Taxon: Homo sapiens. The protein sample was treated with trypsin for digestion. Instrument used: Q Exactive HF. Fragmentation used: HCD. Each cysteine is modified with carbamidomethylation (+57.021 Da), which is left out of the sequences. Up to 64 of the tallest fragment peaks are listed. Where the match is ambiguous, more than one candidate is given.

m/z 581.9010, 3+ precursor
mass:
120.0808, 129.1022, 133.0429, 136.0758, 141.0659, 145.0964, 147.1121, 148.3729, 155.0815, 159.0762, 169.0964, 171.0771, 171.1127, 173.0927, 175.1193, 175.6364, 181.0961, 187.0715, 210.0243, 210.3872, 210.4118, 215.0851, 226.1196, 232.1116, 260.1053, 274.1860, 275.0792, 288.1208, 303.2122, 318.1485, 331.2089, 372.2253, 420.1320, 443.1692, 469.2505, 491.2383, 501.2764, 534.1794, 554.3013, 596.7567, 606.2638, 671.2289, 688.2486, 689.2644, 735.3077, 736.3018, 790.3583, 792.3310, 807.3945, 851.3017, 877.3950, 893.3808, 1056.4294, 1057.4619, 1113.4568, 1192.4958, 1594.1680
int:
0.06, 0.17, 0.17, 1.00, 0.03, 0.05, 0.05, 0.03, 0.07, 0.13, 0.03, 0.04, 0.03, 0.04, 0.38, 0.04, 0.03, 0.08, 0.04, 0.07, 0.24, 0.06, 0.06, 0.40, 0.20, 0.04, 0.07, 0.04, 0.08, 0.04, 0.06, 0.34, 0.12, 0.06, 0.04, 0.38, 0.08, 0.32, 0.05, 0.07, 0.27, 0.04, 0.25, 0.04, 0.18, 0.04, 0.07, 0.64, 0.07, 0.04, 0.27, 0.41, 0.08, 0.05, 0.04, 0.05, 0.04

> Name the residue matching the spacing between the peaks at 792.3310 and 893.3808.
The spacing comes out at 101.0498. That corresponds to threonine (T), residue mass 101.0477.

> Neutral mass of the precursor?
From (m/z − 1.00728) × 3 we get 1742.681 Da.

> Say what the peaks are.
175.1193,y1 +R
274.1860,y2 +V
331.2089,y3 +G
491.2383,y4 +C
606.2638,y5 +D
735.3077,y6 +E
792.3310,y7 +G
893.3808,y8 +T
1056.4294,y9 +Y
1113.4568,y10 +G
260.1053,b2 +CV
420.1320,b3 +C
534.1794,b4 +N
688.2486,b6 +PG
851.3017,b7 +Y
1192.4958,y11-H2O
596.7567,y11-H2O++
671.2289,b6-NH3
133.0429,a1
232.1116,a2
141.0659,int. TG-H2O
155.0815,int. PG
159.0762,int. TG
187.0715,int. GE
275.0792,int. CN
136.0758,imm(Y)

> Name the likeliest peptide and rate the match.
1) CVCNPGYTGEDCGVR (0.99)

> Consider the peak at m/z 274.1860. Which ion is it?
For m/z 274.1860, the assignment is y2: the last 2 residues (VR), charge 1+.